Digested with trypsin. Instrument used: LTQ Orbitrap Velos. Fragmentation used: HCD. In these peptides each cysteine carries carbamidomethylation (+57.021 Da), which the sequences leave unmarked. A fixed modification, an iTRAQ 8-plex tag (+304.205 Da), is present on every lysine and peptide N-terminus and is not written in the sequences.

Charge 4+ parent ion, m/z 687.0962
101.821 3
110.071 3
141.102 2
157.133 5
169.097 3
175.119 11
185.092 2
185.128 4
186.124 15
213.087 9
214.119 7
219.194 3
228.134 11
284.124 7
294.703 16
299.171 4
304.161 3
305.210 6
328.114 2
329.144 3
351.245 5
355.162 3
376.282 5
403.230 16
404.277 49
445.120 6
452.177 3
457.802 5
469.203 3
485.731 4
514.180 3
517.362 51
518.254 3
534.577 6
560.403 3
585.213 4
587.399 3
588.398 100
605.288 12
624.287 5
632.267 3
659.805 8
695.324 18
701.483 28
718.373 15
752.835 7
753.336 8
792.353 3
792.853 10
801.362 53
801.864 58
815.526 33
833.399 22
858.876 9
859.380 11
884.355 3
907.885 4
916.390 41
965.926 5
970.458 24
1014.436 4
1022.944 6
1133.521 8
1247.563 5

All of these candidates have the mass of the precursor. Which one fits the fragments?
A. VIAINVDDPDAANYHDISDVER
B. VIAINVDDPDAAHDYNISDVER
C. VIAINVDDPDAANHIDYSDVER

Candidate A: VIAINVDDPDAANYHDISDVER. In terms of matched b and y ions, the counts are 26 for A, 22 for B and 22 for C.

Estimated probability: 99%
What each peak is: 175.119 y1, 304.161 y2, 403.230 y3, 518.254 y4, 605.288 y5, 718.373 y6, 833.399 y7, 970.458 y8, 485.731 y8²⁺, 1133.521 y9, 1247.563 y10, 624.287 y10²⁺, 659.805 y11²⁺, 695.324 y12²⁺, 752.835 y13²⁺, 801.362 y14²⁺, 534.577 y14³⁺, 858.876 y15²⁺, 916.390 y16²⁺, 965.926 y17²⁺, 1022.944 y18²⁺, 404.277 b1, 517.362 b2, 588.398 b3, 701.483 b4, 815.526 b5, 792.353 y14-H2O²⁺, 792.853 y14-NH3²⁺, 1014.436 y18-NH3²⁺, 376.282 a1, 560.403 a3, 157.133 int IA-CO, 185.092 int DP-CO, 185.128 int IA, 186.124 int NV-CO, 213.087 int DP, 214.119 int NV, 228.134 int IN, 284.124 int PDA, 299.171 int AIN, 328.114 int DDP, 329.144 int NVD, 355.162 int PDAA, 469.203 int PDAAN, 632.267 int PDAANY, 110.071 immonium H, 305.210 tag ion, 753.336 y13²⁺ isotope, 801.864 y14²⁺ isotope, 859.380 y15²⁺ isotope